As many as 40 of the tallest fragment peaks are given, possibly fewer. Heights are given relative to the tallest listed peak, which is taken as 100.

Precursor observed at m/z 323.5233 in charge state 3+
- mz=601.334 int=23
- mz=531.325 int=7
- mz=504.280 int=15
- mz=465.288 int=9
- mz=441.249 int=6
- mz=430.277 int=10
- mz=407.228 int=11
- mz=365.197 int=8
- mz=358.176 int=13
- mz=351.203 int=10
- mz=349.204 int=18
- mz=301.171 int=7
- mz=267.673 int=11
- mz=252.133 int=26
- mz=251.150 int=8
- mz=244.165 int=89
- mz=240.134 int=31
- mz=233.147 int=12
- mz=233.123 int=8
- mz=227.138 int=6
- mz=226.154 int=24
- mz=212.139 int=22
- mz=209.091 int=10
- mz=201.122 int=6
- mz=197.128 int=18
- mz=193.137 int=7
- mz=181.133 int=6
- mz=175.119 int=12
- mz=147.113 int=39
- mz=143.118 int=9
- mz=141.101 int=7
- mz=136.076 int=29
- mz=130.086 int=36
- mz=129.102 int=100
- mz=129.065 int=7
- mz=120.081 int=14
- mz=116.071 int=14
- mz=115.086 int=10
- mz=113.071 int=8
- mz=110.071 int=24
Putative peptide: [+26.0157]-VNKPPYPK [probable]
Modified residues: an acetaldehyde adduct on the N-terminus; Error: -1.1 ppm; Backbone bonds with an ion: 6 of 7; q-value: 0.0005
Fragment ions: 129.102 (y1-H2O) | 130.086 (y1-NH3) | 136.076 (Imm-Y) | 147.113 (y1) | 212.139 (a2) | 226.154 (y2-H2O) | 227.138 (y2-NH3) | 233.147 (b4(2+)) | 240.134 (b2) | 244.165 (y2) | 301.171 (y5(2+)) | 351.203 (b3-NH3) | 358.176 (int(PPY)) | 407.228 (y3) | 504.280 (y4) | 601.334 (y5)

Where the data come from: Organism: Homo sapiens. Sample details: strain: LN308 glioblastoma cell line; material: conditioned medium (secretome); medium: serum-free DMEM; extract: ethanol-precipitated proteins, tryptic digest. Digestion of the proteins employed trypsin. Fragmentation: HCD; instrument: Q Exactive.